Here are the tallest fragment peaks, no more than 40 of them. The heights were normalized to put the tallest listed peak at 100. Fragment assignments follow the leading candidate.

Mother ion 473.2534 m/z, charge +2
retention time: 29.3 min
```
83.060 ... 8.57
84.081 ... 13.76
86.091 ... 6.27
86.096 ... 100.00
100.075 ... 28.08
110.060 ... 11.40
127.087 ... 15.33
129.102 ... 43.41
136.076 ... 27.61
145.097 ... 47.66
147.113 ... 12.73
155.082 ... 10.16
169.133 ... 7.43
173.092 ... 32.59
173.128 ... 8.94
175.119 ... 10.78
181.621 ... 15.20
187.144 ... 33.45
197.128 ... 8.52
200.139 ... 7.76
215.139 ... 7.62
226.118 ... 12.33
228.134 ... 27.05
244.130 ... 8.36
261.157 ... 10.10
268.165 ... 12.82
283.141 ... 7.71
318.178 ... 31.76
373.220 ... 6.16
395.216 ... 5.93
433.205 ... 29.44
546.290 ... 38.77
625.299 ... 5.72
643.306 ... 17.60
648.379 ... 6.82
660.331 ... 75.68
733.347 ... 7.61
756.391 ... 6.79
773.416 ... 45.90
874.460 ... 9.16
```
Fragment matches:
  147.113 y1 +K
  261.157 y2 +N
  318.178 y3 +G
  433.205 y4 +D
  546.290 y5 +L
  660.331 y6 +N
  773.416 y7 +L
  874.460 y8 +T
  173.092 b2 +AT
  129.102 y1-H2O
  244.130 y2-NH3
  643.306 y6-NH3
  756.391 y7-NH3
  155.082 b2-H2O
  268.165 b3-H2O
  145.097 a2
  187.144 internal TL-CO
  197.128 internal TL-H2O
  200.139 internal LN-CO
  215.139 internal TL
  228.134 internal LN
  84.081 imm. K-NH3
  86.096 imm. L/I
First choice: ATLNLDGNK
Confidence: firm, 99%
PTMs: none
Molecular formula: C39H68N12O15
Cleavages seen: 8 of 8
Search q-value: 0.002
Observed mass: 944.492 Da
Specificity: one end was not made by the enzyme

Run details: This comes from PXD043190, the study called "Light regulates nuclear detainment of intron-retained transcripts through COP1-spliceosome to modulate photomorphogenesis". Organism: Arabidopsis thaliana. Conditions of this sample: genotype: DCS1 overexpression (YFP tag); treatment: immunoprecipitation bait DCS1 (YFP tag). Digestion of the proteins employed trypsin. Spectra from Orbitrap Fusion, fragmentation method HCD.